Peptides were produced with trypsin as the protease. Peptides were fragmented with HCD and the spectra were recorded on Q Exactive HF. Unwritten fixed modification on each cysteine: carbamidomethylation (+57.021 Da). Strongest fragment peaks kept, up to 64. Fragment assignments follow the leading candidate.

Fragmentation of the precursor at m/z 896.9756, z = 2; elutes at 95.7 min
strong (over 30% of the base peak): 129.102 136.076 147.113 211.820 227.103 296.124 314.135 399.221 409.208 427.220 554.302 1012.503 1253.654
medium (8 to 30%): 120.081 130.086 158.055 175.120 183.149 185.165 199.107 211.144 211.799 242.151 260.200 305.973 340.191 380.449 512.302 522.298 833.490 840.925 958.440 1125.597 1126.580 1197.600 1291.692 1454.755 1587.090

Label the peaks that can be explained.
y(1)-H2O 129.10
y(1)-NH3 130.09
imm Y 136.08
y(1) 147.11
a(2) 183.15
int(PE-CO) 199.11
b(2) 211.14
int(PE) 227.10
int(IGA) 242.15
y(2) 260.20
int(PES-H2O) 296.12
int(PES) 314.14
b(3) 340.19
b(4)-H2O 409.21
b(4) 427.22
b(5)-H2O 522.30
y(4) 554.30
y(8) 1012.50
y(9) 1125.60
y(11) 1253.65

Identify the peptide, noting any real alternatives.
IPESIGALELTDYMLK
Assignment confidence: very high, 99%

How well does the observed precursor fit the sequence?
+2.1 ppm, based on a calculated m/z of 896.9737.